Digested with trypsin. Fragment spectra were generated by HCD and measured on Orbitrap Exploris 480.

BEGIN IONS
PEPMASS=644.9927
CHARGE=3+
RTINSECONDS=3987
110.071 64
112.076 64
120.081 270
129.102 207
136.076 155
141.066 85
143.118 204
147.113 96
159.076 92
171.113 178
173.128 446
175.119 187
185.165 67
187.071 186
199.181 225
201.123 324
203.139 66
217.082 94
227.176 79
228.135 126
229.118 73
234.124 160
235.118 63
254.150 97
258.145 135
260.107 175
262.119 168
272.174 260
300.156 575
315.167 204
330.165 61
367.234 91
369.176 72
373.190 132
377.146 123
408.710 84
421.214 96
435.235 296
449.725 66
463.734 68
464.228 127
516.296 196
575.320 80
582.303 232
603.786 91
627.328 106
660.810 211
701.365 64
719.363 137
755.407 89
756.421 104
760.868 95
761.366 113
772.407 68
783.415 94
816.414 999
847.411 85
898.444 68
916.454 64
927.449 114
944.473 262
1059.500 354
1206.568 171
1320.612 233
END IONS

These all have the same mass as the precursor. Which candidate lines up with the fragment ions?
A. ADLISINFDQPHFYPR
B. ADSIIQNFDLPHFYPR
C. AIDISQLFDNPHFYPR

A, sequence ADLISINFDQPHFYPR.

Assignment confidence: 99%
Ion assignments:
- imm H, 110.07
- imm F, 120.08
- imm Y, 136.08
- a2+, 159.08
- internal IS-CO, 173.13
- y1+, 175.12
- b2+, 187.07
- internal LI-CO, 199.18
- internal IS, 201.12
- internal LI, 227.18
- internal IN, 228.14
- internal DL, 229.12
- internal NF-CO, 234.12
- internal PH, 235.12
- internal NF, 262.12
- y2+, 272.17
- b3+, 300.16
- internal SIN, 315.17
- internal NFD, 377.15
- y6++, 408.71
- y3+, 435.24
- y7-NH3++, 464.23
- y4+, 582.30
- y9++, 603.79
- y10++, 660.81
- y5+, 719.36
- y12++, 760.87
- y12++ iso1, 761.37
- y6+, 816.41
- y7-NH3+, 927.45
- y7+, 944.47
- y8+, 1059.50
- y9+, 1206.57
- y10+, 1320.61